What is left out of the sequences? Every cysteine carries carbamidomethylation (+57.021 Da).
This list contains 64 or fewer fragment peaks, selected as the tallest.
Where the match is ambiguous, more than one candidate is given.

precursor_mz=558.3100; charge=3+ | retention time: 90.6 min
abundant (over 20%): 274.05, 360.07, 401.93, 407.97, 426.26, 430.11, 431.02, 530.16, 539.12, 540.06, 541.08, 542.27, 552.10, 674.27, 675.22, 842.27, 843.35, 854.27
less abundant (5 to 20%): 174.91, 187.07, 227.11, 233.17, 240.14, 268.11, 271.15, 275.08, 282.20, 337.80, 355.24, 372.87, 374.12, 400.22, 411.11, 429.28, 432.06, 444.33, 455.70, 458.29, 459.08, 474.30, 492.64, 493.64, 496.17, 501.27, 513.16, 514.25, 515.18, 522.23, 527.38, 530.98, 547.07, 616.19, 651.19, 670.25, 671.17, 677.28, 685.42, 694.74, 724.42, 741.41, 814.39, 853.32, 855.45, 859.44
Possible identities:
#1 QGVSALMALKPETATR: very high
Error: +6.2 ppm
Intensity explained: 17%
Source protein: Zinc/cadmium/lead-transporting P-type ATPase (zntA, P37617)
Location: 226-241
Taxon: Escherichia coli
Annotation:
674.27  y6
540.06  b11-H2O++
675.22  y6 13C
458.29  y8++
268.11  b3-NH3
616.19  y11++

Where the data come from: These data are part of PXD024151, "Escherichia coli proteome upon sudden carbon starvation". Material from Escherichia coli was analysed. The sample: material: cells. Enzyme: trypsin. The peptide ions were fragmented by CID; the mass spectrometer was LTQ Orbitrap Elite. The fragment scans are low resolution (about ±0.5 m/z).